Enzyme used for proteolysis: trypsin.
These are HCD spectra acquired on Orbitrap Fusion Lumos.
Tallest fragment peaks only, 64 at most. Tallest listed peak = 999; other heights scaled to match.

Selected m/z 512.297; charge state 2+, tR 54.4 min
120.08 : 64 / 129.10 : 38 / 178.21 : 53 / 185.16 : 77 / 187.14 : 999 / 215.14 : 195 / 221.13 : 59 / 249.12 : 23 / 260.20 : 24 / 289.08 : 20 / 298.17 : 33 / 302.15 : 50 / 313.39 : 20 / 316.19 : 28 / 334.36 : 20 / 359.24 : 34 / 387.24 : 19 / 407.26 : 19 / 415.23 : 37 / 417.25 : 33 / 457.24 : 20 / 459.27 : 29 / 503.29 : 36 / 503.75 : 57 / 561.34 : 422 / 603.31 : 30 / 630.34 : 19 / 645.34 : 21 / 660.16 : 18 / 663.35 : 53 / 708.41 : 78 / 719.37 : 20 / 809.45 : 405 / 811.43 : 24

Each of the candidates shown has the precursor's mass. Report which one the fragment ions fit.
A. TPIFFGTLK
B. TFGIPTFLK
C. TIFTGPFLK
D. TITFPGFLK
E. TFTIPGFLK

The answer is D. Totals of matched b and y ions: 3 for A, 3 for B, 5 for C, 7 for D and 4 for E.

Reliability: very strong, 99%
Explained peaks: 120.08 imm(F); 129.10 y1-H2O+; 187.14 a2+; 215.14 b2+; 221.13 int. TF-CO; 249.12 int. TF; 260.20 y2+; 298.17 b3-H2O+; 302.15 int. FPG; 316.19 b3+; 407.26 y3+; 415.23 int. PGFL; 503.29 parent-H2O++; 561.34 y5+; 708.41 y6+; 809.45 y7+